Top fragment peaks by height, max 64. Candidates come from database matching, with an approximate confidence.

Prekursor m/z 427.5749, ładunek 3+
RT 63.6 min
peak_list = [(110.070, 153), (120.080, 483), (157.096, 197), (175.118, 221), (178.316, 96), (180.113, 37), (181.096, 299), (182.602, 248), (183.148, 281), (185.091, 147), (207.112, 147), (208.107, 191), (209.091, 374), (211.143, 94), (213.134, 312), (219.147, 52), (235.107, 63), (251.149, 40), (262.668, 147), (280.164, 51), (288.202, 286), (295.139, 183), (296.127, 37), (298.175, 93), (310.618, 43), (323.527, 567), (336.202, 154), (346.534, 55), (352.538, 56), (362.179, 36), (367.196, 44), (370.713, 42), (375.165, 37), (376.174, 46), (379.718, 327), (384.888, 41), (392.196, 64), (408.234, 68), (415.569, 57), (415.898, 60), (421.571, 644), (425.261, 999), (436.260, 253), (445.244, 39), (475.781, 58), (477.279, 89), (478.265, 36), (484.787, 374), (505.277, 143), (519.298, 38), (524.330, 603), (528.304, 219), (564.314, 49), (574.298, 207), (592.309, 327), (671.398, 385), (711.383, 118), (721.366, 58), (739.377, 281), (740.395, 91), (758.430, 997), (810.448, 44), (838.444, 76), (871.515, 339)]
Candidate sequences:
1. QPSPLSFVHLR	near certain
Modified residues: none | Error: -0.7 ppm | Backbone bonds with an ion: 10 of 10 | Observed mass: 1279.703 Da
Fragment annotation: 425.26 [y3], 758.43 [y6], 421.57 [parent-H2O 3+], 524.33 [y4], 323.53 [y8 3+], 120.08 [F immonium], 671.40 [y5], 484.79 [y8 2+], 209.09 [b2-NH3], 871.52 [y7], 379.72 [y6 2+], 592.31 [b6-H2O], 213.13 [y3 2+], 288.20 [y2], 739.38 [b7-H2O], 183.15 [internal PL-CO], 436.26 [y7 2+], 175.12 [y1], 528.30 [y9 2+], 157.10 [internal PS-CO], 208.11 [b2-H2O], 295.14 [b3-H2O], 336.20 [y5 2+], 110.07 [H immonium], 185.09 [internal PS], 207.11 [internal SF-CO], 262.67 [y4 2+], 505.28 [b5-H2O], 211.14 [internal PL], 298.18 [internal SPL], 838.44 [b8-H2O], 408.23 [y3-NH3], 392.20 [b4-H2O], 235.11 [internal SF], 475.78 [y8-H2O 2+], 352.54 [y9 3+], 280.16 [internal SPL-H2O], 370.71 [y6-H2O 2+], 384.89 [y10 3+], 251.15 [internal HL], 445.24 [internal PLSF], 519.30 [y9-H2O 2+], 296.13 [b3-NH3]

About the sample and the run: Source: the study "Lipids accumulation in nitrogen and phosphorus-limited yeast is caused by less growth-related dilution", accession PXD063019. Species listed for the study: Yarrowia lipolytica and Rhodotorula toruloides. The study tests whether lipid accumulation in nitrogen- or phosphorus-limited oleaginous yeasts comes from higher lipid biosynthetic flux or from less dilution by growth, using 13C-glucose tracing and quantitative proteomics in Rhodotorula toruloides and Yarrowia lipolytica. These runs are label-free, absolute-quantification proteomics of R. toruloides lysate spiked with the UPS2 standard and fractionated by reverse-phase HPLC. Cleavage enzyme: trypsin. Peptides were fragmented with HCD.